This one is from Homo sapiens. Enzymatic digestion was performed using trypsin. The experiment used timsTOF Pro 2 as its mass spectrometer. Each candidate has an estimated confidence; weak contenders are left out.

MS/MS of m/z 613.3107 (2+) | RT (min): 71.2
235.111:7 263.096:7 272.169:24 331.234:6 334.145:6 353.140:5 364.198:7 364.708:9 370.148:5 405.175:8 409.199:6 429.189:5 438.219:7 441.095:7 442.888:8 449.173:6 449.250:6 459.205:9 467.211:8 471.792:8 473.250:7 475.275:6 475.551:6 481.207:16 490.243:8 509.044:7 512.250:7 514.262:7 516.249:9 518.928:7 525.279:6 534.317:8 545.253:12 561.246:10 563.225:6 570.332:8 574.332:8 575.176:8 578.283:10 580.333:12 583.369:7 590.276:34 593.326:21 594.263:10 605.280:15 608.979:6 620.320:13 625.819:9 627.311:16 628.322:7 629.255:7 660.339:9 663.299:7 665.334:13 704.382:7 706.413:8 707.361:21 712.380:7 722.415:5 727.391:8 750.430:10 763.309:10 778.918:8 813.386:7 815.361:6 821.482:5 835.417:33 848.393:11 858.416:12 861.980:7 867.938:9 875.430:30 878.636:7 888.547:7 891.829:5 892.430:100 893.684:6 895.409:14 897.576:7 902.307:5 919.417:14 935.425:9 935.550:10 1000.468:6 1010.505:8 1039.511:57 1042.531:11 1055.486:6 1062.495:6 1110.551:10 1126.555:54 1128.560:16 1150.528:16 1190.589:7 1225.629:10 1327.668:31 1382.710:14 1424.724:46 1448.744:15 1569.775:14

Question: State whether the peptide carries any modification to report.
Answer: Nope.

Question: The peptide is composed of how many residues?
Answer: Its length is 11 residues.

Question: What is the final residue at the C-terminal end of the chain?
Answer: Residue: lysine (K).

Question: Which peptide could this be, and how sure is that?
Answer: VSFGQNFDALK
Conf.: almost certain, 99%

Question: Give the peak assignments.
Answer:
331.23  y3
438.22  y8-NH3²⁺
593.33  y5
707.36  y6
835.42  y7
875.43  y8-NH3
892.43  y8
895.41  b8
1039.51  y9
1062.50  b10-NH3
1126.56  y10